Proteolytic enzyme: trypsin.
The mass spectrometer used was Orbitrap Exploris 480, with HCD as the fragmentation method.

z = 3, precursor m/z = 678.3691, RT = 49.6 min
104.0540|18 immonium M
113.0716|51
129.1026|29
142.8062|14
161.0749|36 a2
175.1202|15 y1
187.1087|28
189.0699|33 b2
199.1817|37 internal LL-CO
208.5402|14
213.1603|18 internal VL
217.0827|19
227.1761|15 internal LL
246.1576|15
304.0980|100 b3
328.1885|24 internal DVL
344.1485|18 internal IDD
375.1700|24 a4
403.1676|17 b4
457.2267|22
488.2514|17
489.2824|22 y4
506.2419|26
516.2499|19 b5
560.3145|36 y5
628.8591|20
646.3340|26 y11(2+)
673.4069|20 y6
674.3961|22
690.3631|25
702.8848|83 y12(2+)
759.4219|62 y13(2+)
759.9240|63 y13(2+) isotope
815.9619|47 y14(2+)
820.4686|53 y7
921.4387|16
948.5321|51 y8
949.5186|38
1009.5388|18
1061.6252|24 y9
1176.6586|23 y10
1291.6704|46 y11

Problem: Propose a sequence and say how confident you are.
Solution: {"GMDVLLIDDIQFLAGKER": 0.99}

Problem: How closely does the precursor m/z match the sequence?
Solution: Since the calculated m/z is 678.3627, the error works out to +9.4 ppm.

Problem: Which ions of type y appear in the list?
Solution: y1, y4, y5, y6, y7, y8, y9, y10, y11, y12, y13 and y14.

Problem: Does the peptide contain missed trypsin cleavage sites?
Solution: No cut occurred after K16, so the count is 1.